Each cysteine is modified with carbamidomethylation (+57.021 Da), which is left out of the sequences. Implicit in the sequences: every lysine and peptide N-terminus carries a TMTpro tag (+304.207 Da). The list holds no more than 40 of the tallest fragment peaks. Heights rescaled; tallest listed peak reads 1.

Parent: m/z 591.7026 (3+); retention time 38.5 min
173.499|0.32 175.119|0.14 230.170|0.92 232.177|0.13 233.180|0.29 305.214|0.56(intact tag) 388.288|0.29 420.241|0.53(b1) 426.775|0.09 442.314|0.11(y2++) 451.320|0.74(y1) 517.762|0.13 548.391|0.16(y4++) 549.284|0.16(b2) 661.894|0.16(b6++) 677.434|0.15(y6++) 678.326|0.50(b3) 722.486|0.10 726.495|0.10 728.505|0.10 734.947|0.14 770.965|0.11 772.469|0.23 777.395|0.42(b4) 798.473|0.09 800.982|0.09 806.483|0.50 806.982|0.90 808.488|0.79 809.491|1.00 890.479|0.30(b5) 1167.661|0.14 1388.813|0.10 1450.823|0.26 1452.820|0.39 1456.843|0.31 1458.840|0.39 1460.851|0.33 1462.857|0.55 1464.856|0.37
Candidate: DEEVLKK, probability 99%
PTMs: only the fixed ones
Chemical formula: C61[13C]21H140N12[15N]6O23
Monoisotopic mass: 1772.0865 Da
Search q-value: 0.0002
Protein match: Spliceosome RNA helicase Ddx39b (Ddx39b, Q63413)

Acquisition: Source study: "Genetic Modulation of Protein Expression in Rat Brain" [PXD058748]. Biological source: Rattus norvegicus. Digested with trypsin. Instrument: Orbitrap Fusion, HCD.